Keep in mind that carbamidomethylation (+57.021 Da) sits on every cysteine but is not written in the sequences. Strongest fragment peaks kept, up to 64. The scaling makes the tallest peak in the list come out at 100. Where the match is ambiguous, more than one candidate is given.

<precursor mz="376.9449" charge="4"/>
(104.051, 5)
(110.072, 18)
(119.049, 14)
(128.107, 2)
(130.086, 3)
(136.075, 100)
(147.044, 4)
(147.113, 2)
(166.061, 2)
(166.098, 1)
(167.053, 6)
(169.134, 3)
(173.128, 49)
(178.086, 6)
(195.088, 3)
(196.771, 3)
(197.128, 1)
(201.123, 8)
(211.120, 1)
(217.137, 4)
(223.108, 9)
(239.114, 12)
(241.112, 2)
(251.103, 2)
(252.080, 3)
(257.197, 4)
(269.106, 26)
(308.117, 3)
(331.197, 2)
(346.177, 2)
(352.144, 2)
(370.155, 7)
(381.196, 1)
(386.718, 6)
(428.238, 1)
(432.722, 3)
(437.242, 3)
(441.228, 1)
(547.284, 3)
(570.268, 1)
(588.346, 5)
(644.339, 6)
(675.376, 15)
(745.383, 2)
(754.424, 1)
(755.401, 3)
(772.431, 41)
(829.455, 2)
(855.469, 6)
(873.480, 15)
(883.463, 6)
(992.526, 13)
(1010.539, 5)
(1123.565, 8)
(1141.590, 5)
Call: YSIMHTPSTRPSK
Confidence in the match: almost certain, 99%
PTMs: none
Chemical formula: C65H105N19O20S
Mass error: +0.1 ppm
Share of listed intensity explained: 82%
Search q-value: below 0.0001
Taxon: Sordaria macrospora
Stretches of unproven order: Y1-S2, T9-R10, P11-S12
What each peak is: 147.113 [y1]; 331.197 [y3]; 588.346 [y5]; 675.376 [y6]; 772.431 [y7]; 386.718 [y7++]; 873.480 [y8]; 437.242 [y8++]; 1010.539 [y9]; 1141.590 [y10]; 381.196 [y10+++]; 251.103 [b2]; 130.086 [y1-NH3]; 754.424 [y7-H2O]; 755.401 [y7-NH3]; 855.469 [y8-H2O]; 428.238 [y8-H2O++]; 992.526 [y9-H2O]; 1123.565 [y10-H2O]; 346.177 [b3-H2O]; 223.108 [a2]; 173.128 [int. SI-CO]; 201.123 [int. SI]; 211.120 [int. HT-CO]; 239.114 [int. HT]; 241.112 [int. MH-CO]; 269.106 [int. MH]; 352.144 [int. MHT-H2O]; 370.155 [int. MHT]; 104.051 [imm M]; 110.072 [imm H]; 136.075 [imm Y]

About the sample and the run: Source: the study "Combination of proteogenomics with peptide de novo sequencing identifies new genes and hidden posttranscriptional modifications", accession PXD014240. Species: Sordaria macrospora. Conditions of this sample: strain: R19027 (wild type); genotype: wild type; genome: PRJNA391581; material: mycelium; time: 7 days; medium: BMM liquid medium; method: trypsin digestion, pH 8. The proteins underwent trypsin digestion.